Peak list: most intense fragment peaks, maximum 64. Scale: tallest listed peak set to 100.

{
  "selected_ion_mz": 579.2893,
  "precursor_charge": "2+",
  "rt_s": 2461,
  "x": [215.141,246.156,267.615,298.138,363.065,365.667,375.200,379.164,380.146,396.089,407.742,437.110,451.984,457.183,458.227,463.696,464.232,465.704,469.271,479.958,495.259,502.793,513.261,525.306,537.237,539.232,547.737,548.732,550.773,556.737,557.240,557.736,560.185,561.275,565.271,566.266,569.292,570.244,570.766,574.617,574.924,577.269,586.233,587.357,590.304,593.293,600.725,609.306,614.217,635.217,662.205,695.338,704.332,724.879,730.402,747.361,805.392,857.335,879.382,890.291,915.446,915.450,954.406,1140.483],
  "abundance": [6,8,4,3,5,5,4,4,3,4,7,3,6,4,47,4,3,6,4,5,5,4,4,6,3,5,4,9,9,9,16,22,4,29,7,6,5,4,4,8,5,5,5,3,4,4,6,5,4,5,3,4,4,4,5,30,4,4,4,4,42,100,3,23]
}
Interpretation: EIPAWWEAR [0.99]
Error: -2.2 ppm
Explained intensity: 30%
Taxon: Caulobacter vibrioides
Neutral mass: 1156.564 Da
Order not shown by the fragments: E1-I2, P3-A4, A8-R9
Peaks accounted for: 458.227 [y7++], 915.446 [y7+], 747.361 [y5+], 561.275 [y4+], 246.156 [y2+], 215.141 [a2+], 365.667 [y5-NH3++], 570.766 [precursor-NH3++], 375.200 [y3+]

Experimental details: The specimen is from Caulobacter vibrioides NA1000. The sample: strain: NA1000; medium: PYE. Digest: trypsin. Acquired on timsTOF Pro.